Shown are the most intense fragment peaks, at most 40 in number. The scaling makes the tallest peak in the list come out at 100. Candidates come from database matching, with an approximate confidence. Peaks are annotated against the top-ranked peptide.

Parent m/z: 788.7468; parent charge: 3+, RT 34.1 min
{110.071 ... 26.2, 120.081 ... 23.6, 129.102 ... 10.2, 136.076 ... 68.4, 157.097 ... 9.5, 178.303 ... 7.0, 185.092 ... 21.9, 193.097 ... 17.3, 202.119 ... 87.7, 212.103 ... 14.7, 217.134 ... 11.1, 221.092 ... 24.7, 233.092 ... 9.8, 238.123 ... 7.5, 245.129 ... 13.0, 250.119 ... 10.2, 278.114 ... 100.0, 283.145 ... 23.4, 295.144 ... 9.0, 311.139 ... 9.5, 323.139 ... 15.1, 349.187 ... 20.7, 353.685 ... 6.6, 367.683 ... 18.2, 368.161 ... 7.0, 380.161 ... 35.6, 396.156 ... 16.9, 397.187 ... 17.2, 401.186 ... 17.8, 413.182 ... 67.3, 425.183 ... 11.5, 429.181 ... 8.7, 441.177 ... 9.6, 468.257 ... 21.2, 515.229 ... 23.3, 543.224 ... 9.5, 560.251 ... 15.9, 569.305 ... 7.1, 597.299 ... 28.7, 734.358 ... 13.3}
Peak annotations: {"468.257": "b4", "597.299": "b5 +E", "734.358": "b6 +H", "367.683": "b6²⁺", "129.102": "y1-H2O", "120.081": "b2-NH3²⁺", "569.305": "a5", "110.071": "H immonium"}
Match: RVPDEHIVDEVPNIKETM[Oxidation]VK, 60%
Measured neutral mass: 2363.219 Da

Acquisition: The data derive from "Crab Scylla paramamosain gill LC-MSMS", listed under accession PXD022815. This sample is of Scylla paramamosain origin. Digestion was done with trypsin. Acquisition details: instrument Orbitrap Fusion Lumos, fragmentation HCD.